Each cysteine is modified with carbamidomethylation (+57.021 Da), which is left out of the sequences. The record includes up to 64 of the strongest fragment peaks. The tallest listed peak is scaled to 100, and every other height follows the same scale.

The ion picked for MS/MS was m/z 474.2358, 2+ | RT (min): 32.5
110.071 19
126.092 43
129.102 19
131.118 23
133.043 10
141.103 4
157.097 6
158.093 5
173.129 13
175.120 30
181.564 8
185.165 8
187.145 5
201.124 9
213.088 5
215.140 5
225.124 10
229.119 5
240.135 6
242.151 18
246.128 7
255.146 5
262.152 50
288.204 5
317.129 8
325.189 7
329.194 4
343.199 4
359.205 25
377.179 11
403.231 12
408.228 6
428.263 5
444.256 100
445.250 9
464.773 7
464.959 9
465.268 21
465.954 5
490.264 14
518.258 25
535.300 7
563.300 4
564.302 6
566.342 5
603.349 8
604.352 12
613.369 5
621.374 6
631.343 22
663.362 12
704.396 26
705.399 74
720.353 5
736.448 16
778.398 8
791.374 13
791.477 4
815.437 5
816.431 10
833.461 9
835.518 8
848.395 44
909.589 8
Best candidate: VGCLDLDR - very high, 99%
PTMs: only the fixed ones
Elemental formula: C38H66N12O14S
Error: +3.0 ppm
Source protein: SAGA complex subunit SGF73 (SGF73, P53165)
Location: 416-423
Species: Saccharomyces cerevisiae
Order not shown by the fragments: L6-D7
Annotation:
110.071 19 n/a
126.092 43 n/a
129.102 19 a2
131.118 23 n/a
133.043 10 C(cam) immonium
141.103 4 n/a
157.097 6 b2
158.093 5 y1-NH3
173.129 13 n/a
175.120 30 y1
181.564 8 n/a
185.165 8 n/a
187.145 5 n/a
201.124 9 n/a
213.088 5 n/a
215.140 5 n/a
225.124 10 n/a
229.119 5 n/a
240.135 6 n/a
242.151 18 n/a
246.128 7 n/a
255.146 5 n/a
262.152 50 n/a
288.204 5 n/a
317.129 8 b3
325.189 7 n/a
329.194 4 n/a
343.199 4 n/a
359.205 25 n/a
377.179 11 n/a
403.231 12 y3
408.228 6 n/a
428.263 5 n/a
444.256 100 n/a
445.250 9 n/a
464.773 7 n/a
464.959 9 n/a
465.268 21 n/a
465.954 5 n/a
490.264 14 n/a
518.258 25 y4
535.300 7 n/a
563.300 4 n/a
564.302 6 n/a
566.342 5 n/a
603.349 8 n/a
604.352 12 n/a
613.369 5 n/a
621.374 6 n/a
631.343 22 y5
663.362 12 n/a
704.396 26 n/a
705.399 74 n/a
720.353 5 n/a
736.448 16 n/a
778.398 8 n/a
791.374 13 y6
791.477 4 n/a
815.437 5 n/a
816.431 10 n/a
833.461 9 n/a
835.518 8 n/a
848.395 44 y7
909.589 8 n/a

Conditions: The sample originates from Saccharomyces cerevisiae. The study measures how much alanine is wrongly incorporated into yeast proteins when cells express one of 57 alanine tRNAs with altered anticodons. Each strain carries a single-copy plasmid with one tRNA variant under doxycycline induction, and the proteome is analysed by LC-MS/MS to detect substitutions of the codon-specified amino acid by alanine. Recorded for this sample: material: cells; medium: medium lacking leucine and uracil. enzyme=trypsin. Acquired on Orbitrap Eclipse with HCD.